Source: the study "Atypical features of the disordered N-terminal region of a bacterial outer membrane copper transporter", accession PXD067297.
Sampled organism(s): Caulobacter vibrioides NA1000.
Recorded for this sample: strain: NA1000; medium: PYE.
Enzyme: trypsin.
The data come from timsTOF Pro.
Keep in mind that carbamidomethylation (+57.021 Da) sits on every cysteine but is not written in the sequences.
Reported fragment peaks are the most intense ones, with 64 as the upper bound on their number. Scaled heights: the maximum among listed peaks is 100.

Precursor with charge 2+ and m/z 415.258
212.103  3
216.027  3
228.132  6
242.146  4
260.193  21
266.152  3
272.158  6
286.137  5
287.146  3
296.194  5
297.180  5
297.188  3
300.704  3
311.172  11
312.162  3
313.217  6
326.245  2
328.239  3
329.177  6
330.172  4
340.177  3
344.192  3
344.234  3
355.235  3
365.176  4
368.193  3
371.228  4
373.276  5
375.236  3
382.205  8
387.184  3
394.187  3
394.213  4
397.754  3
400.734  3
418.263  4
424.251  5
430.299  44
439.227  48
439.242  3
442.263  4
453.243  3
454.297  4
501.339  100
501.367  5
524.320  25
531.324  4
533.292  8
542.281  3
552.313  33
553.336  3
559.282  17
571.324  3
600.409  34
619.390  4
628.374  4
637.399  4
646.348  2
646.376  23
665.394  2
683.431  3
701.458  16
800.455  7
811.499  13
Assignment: QTVAGLLK
P(correct): 99%
Calculated mass: 828.5069 Da; Intensity explained: 60%; Bonds covered: 6 of 7; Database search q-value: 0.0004; Neutral mass: 828.501 Da; Order not fixed by the main ion series: L7-K8
Peaks accounted for: 260.193 = y2; 373.276 = y3; 430.299 = y4; 501.339 = y5; 600.409 = y6; 300.704 = y6^2; 701.458 = y7; 329.177 = b3; 683.431 = y7-H2O; 212.103 = b2-H2O; 311.172 = b3-H2O; 382.205 = b4-H2O; 439.227 = b5-H2O; 552.313 = b6-H2O; 665.394 = b7-H2O; 228.132 = internal VAG; 242.146 = internal AGL; 272.158 = internal TVA